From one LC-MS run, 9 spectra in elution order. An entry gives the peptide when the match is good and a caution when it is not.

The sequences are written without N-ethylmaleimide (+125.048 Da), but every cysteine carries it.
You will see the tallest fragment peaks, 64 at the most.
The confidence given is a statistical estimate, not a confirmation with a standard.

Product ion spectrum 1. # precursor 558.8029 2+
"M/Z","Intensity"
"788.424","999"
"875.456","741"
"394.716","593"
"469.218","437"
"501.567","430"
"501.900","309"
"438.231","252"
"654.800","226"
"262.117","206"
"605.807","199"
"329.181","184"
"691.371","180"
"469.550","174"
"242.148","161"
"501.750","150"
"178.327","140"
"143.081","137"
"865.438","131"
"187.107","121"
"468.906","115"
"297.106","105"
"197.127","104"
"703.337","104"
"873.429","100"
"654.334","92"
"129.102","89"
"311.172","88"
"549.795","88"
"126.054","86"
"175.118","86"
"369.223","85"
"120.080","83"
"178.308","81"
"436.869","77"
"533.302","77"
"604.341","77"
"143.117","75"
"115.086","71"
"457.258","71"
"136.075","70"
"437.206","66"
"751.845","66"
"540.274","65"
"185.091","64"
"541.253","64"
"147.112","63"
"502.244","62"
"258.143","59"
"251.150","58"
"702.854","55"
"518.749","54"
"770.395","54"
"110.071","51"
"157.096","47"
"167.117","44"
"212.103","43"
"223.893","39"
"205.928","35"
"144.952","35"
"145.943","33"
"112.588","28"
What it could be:
1) AAVSPSASASIR (prob. 0.99)
Share of listed intensity explained: 46%
Bonds covered: 7 of 11
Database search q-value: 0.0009
Source protein: BY PROTMAP: gi|647401354|emb|CDR47528.1| RHTO0S14e04896g1_1 [Rhodosporidium toruloides] (FGENESH: predicted gene_2.699, A0A0K3C7H8)
Residues: 147-158
Measured neutral mass: 1115.591 Da
Peak assignments:
a2 115.086
b2 143.081
internal SP-28 157.096
y1 175.118
internal SP 185.091
internal VS 187.107
b3 242.148
internal AVS 258.143
b4-18 311.172
b4 329.181
y8(2+) 394.716
y9(2+) 438.231
y5 533.302
parent-18(2+) 549.795
y6 604.341
y7 691.371
y8 788.424
y9 875.456

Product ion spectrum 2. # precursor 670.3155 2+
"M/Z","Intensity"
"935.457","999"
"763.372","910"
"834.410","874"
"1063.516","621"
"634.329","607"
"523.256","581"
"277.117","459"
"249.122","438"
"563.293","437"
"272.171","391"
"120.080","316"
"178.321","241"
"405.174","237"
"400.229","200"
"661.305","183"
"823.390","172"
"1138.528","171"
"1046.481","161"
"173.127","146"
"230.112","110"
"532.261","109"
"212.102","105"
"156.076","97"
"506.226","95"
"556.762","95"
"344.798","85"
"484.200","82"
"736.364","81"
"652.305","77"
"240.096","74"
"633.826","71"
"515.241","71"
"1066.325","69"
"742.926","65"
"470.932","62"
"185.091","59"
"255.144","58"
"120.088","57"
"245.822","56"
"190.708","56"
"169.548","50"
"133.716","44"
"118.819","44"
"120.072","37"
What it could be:
1) FEQTAEAYQPR (prob. 0.99)
Share of listed intensity explained: 79%
Bonds covered: 8 of 10
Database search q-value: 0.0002
Measured neutral mass: 1338.616 Da
Peak assignments:
Imm-F 120.080
internal QT-18 212.102
internal QT 230.112
a2 249.122
y2-17 255.144
y2 272.171
b2 277.117
y3 400.229
b3 405.174
b4 506.226
y9-18(2+) 523.256
y9(2+) 532.261
y4 563.293
y5 634.329
parent-18(2+) 661.305
y6 763.372
y7 834.410
y8 935.457
y9-17 1046.481
y9 1063.516

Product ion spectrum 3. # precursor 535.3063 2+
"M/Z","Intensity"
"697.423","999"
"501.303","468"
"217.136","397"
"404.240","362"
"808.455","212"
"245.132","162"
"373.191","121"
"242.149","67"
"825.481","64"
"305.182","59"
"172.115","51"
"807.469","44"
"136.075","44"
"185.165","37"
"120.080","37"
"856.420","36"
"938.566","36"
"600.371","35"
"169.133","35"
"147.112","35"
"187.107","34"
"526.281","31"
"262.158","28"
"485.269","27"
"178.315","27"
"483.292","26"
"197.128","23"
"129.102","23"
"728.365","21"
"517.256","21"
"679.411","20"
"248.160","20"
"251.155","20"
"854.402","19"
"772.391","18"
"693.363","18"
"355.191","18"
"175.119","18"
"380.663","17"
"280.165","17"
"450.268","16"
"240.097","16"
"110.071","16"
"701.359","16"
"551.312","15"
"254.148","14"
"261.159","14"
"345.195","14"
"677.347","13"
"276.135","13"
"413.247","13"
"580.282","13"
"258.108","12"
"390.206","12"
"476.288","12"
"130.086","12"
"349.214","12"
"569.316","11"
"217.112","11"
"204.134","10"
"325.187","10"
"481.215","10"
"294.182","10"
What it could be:
1) MLQPVPVGTK (prob. 0.99)
Share of listed intensity explained: 83%
Bonds covered: 8 of 9
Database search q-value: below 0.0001
Measured neutral mass: 1068.598 Da
Peak assignments:
y1-18 129.102
y1-17 130.086
y1 147.112
internal PV-28 169.133
internal PV 197.128
a2 217.136
y5-18(2+) 242.149
b2 245.132
y2 248.160
y5(2+) 251.155
internal PVG 254.148
internal PVP 294.182
y3 305.182
internal QPV 325.187
a3 345.195
y7(2+) 349.214
b3 373.191
y8-18(2+) 404.240
y8(2+) 413.247
internal PVPVG 450.268
y5-18 483.292
y5 501.303
b5 569.316
y6 600.371
y7-18 679.411
y7 697.423
y8-18 807.469
y8-17 808.455
y8 825.481
y9 938.566

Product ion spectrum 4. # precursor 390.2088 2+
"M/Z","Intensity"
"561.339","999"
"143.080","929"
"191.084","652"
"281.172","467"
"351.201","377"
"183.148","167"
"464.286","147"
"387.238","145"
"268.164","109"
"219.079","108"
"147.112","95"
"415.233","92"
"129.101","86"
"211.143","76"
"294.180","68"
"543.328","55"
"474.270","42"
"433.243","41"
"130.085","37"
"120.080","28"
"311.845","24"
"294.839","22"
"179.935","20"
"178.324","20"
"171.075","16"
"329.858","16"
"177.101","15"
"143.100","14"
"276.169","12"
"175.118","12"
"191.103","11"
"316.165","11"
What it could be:
1) SMPIGFK (prob. 0.99)
Share of listed intensity explained: 72%
Bonds covered: 5 of 6
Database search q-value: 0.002
Measured neutral mass: 778.403 Da
Peak assignments:
Imm-F 120.080
y1-18 129.101
y1-17 130.085
y1 147.112
internal PI-28 183.148
a2 191.084
internal PI 211.143
b2 219.079
internal PIG 268.164
y2-18 276.169
y5(2+) 281.172
y2 294.180
y3 351.201
internal PIGF 415.233
y4 464.286
y5 561.339

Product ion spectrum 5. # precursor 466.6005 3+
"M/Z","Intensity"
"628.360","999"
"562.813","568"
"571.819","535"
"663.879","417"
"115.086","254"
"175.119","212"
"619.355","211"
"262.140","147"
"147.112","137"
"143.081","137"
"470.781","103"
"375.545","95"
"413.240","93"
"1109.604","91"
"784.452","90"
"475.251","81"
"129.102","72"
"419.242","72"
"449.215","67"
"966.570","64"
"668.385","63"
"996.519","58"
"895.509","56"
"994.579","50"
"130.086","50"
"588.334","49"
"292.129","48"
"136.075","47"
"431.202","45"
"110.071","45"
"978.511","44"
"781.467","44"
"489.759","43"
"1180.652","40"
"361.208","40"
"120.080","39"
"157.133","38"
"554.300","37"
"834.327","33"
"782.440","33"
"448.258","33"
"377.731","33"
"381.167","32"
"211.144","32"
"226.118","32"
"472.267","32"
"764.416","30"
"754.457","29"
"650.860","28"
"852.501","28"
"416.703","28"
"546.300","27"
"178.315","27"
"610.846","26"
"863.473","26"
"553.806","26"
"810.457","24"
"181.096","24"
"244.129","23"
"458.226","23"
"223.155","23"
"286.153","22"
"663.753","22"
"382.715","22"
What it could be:
1) AALW[Oxidation]RPVINVDK (prob. 0.90)
Share of listed intensity explained: 68%
Bonds covered: 10 of 11
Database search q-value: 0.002
Measured neutral mass: 1396.780 Da
Peak assignments:
a2 115.086
y1-18 129.102
y1-17 130.086
b2 143.081
y1 147.112
y2-18 244.129
y2 262.140
y3 361.208
y10(3+) 419.242
y4-17 458.226
y8(2+) 470.781
internal LW[Oxidation]R 472.267
y4 475.251
y9-18(2+) 562.813
y9(2+) 571.819
y5 588.334
y10-18(2+) 619.355
y10(2+) 628.360
y11(2+) 663.879
y7 784.452
b7 810.457

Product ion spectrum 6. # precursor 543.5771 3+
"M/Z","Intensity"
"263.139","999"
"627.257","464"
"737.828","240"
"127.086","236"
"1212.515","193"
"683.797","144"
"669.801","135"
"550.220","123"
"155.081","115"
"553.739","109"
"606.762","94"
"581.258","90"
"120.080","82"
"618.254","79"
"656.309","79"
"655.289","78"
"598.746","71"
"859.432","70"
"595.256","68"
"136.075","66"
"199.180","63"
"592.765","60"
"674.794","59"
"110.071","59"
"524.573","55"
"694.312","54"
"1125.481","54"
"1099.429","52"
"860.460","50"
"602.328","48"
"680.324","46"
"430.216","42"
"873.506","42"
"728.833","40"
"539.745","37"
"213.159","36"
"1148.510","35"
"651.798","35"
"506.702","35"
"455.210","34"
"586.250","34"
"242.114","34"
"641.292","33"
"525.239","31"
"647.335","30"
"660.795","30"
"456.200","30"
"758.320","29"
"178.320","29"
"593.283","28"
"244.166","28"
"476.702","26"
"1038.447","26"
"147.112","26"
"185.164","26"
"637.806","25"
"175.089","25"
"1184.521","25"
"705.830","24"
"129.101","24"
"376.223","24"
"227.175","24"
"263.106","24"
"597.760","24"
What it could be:
1) GPSSDSMHLGHM[Oxidation]IPF (prob. 0.65)
2) GPSSDSM[Oxidation]HLGHMIPF (prob. 0.05)
The site of the modification is ambiguous.
Measured neutral mass: 1627.709 Da
Peak assignments (top candidate):
Imm-H 110.071
Imm-F 120.080
a2 127.086
b2 155.081
b3 242.114
y2 263.139
y3 376.223
internal LGHM[Oxidation] 455.210
y14(3+) 524.573
b11(2+) 553.739
y10(2+) 593.283
b12-18(2+) 618.254
b12(2+) 627.257
b13-18(2+) 674.794
b13(2+) 683.797
y12(2+) 694.312
y13-64(2+) 705.830
y13(2+) 737.828

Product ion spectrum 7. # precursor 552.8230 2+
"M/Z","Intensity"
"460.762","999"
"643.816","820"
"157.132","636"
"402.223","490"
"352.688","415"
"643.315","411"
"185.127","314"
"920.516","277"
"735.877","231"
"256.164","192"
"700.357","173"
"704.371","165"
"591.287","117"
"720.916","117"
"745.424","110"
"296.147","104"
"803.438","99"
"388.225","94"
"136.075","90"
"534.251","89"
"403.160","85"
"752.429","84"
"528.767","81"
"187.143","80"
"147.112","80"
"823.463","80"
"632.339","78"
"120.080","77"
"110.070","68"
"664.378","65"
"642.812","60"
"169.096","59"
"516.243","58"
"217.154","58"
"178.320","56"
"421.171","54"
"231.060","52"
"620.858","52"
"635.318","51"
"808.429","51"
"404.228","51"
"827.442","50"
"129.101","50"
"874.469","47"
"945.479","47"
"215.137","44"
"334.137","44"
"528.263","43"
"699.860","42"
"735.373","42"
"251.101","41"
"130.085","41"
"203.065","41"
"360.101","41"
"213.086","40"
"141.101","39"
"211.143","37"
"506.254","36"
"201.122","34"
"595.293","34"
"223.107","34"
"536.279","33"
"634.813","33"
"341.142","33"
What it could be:
1) ALPAGVEHLVV (prob. 0.55)
Measured neutral mass: 1103.631 Da
Peak assignments:
Imm-H 110.070
a2 157.132
b2 185.127
y2 217.154
y9(2+) 460.762
internal PAGVEH 591.287
y7 752.429
y8 823.463
y9 920.516

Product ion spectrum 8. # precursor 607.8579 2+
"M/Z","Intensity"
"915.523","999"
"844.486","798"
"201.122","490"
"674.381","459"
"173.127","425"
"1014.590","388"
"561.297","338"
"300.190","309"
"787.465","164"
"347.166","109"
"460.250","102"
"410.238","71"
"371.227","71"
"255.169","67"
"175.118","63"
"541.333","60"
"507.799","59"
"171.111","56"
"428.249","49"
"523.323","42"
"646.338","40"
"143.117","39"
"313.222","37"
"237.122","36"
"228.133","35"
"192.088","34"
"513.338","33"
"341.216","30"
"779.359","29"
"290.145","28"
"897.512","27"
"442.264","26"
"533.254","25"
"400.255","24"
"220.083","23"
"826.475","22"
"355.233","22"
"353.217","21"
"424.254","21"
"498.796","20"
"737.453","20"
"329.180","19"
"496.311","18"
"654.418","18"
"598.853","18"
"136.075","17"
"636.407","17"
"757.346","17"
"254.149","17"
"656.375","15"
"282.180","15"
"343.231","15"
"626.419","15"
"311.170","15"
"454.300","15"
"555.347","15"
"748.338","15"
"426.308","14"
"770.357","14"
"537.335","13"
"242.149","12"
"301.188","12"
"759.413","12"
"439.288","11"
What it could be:
1) SLVAGLLTIGDR (prob. 0.99)
Share of listed intensity explained: 91%
Bonds covered: 10 of 11
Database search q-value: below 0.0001
Measured neutral mass: 1213.701 Da
Peak assignments:
internal VA-28 143.117
internal VA 171.111
a2 173.127
y1 175.118
b2 201.122
internal VAG 228.133
internal AGL 242.149
b3-18 282.180
y2 290.145
b3 300.190
y6-17(2+) 329.180
internal LVAG 341.216
a4 343.231
y3 347.166
b4-18 353.217
internal AGLL 355.233
b4 371.227
a5 400.255
b5-18 410.238
b5 428.249
y4 460.250
y10-18(2+) 498.796
y10(2+) 507.799
a6 513.338
b6-18 523.323
b6 541.333
y5 561.297
parent-18(2+) 598.853
a7 626.419
b7-18 636.407
b7 654.418
y6-18 656.375
y6 674.381
b8-18 737.453
y7 787.465
y8-18 826.475
y8 844.486
y9-18 897.512
y9 915.523
y10 1014.590

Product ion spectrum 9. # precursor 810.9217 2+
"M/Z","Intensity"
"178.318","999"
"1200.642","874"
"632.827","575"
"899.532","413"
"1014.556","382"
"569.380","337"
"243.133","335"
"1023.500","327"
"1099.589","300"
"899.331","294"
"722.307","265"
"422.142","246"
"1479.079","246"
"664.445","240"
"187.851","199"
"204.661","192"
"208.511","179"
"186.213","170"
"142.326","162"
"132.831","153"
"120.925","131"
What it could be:
1) YGSIWDGSSVPLLAR (prob. 0.90)
Share of listed intensity explained: 32%
Bonds covered: 4 of 14
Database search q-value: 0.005
Measured neutral mass: 1619.829 Da
Peak assignments:
y5 569.380
b6 722.307
y9 899.532
y10 1014.556
y11 1200.642

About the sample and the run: Species in the dataset: Yarrowia lipolytica and Rhodotorula toruloides. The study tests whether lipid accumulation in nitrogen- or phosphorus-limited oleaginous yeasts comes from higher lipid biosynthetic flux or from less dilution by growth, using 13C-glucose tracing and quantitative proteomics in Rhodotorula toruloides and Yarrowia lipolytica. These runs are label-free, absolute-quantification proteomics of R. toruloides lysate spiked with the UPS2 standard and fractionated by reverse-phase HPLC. Recorded for this sample: strain: IFO0880; material: cells; method: label-free data-dependent acquisition, Orbitrap Fusion Lumos. For digestion, trypsin was used. Fragmentation method: HCD.